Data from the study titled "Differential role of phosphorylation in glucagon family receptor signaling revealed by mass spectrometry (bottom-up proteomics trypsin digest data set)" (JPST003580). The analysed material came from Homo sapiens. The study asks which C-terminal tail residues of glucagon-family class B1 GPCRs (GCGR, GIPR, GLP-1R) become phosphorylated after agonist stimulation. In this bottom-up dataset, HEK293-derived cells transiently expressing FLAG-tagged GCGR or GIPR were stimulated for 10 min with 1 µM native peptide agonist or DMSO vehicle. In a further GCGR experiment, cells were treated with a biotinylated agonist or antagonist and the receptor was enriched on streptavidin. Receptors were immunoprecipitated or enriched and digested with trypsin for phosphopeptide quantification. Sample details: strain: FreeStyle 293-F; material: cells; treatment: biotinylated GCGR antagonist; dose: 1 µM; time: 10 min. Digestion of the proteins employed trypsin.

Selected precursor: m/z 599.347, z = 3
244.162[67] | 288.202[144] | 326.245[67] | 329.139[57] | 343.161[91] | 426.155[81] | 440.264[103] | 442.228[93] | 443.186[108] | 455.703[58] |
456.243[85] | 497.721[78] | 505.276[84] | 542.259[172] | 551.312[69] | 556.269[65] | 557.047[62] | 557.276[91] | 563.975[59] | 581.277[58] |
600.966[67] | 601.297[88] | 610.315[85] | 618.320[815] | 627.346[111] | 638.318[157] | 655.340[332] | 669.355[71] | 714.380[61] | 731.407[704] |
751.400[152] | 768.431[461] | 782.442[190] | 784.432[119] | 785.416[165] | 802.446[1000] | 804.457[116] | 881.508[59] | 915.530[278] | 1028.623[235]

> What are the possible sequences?
* VNVNDIILIALNTDLR [0.99]

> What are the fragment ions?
[(288.202, "y2"), (343.161, "int(NDI)"), (442.228, "int(VNDI)"), (542.259, "b5"), (601.297, "y5-17"), (618.320, "y5"), (627.346, "a6"), (638.318, "b6-17"), (655.340, "b6"), (714.380, "y6-17"), (731.407, "y6"), (751.400, "b7-17"), (768.431, "b7"), (784.432, "y7-18"), (785.416, "y7-17"), (802.446, "y7"), (881.508, "b8"), (915.530, "y8"), (1028.623, "y9")]

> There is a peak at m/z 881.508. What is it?
mz=881.508; ion=b8; description=the first 8 residues (VNVNDIIL), charge 1+

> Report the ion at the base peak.
m/z 802.446 is y7: the last 7 residues (ALNTDLR), charge 1+.